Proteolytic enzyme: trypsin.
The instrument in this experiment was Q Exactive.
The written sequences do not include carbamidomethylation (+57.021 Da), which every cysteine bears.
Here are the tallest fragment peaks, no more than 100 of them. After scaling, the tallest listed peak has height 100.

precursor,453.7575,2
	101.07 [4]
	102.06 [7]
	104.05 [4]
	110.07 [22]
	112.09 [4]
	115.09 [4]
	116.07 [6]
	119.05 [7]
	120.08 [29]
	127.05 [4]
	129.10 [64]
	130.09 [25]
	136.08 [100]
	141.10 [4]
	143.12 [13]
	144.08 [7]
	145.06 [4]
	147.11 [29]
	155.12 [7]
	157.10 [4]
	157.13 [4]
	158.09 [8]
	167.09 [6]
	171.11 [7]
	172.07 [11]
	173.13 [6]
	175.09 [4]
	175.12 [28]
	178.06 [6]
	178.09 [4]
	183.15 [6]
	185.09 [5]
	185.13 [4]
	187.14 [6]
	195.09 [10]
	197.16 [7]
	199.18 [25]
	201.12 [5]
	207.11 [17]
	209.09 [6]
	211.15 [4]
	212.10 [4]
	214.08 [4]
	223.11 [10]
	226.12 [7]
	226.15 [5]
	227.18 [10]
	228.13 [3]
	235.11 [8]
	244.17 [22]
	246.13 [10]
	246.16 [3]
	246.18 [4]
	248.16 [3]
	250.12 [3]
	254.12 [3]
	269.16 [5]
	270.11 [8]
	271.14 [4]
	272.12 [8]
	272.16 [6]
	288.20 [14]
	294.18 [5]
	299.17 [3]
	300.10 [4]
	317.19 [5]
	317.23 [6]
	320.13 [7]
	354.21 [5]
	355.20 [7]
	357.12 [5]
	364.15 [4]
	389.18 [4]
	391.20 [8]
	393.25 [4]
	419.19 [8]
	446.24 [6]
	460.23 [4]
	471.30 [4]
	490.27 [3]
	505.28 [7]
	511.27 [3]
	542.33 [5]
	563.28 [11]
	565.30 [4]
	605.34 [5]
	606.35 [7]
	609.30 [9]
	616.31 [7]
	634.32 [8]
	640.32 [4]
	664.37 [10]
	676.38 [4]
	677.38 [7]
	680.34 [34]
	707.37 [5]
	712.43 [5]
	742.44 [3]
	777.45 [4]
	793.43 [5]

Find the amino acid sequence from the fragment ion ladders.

Precursor m/z = 453.7575, charge = 2+, neutral mass = 905.500 Da.

y series, read from the C-terminus, beginning at water plus a proton (19.018):
y1 175.12: +156.10 = R
y2 246.16: +71.04 = A
y3 317.19: +71.03 = A
y4 446.24: +129.05 = E
y5 609.30: +163.06 = Y
y6 680.34: +71.04 = A
y7 793.43: +113.09 = L/I
Taking the last y ion from MH+ leaves 113.08 = L/I

LLAYEAAR, calculated mass 905.497 Da, is the peptide that was matched. The steps do not tell L from I, so the letters chosen there are not shown by the ladders.

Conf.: 0.99
What each peak is: Imm-Y = 136.08; y6 = 680.34; y1 = 175.12; a2 = 199.18; b2 = 227.18; y5 = 609.30; internal EAA = 272.12; y1-NH3 = 158.09; Imm-E = 102.06; y4 = 446.24; y3 = 317.19; y7 = 793.43; internal AYE = 364.15; Imm-R-NH3 = 112.09; y2 = 246.16; internal EAA-H2O = 254.12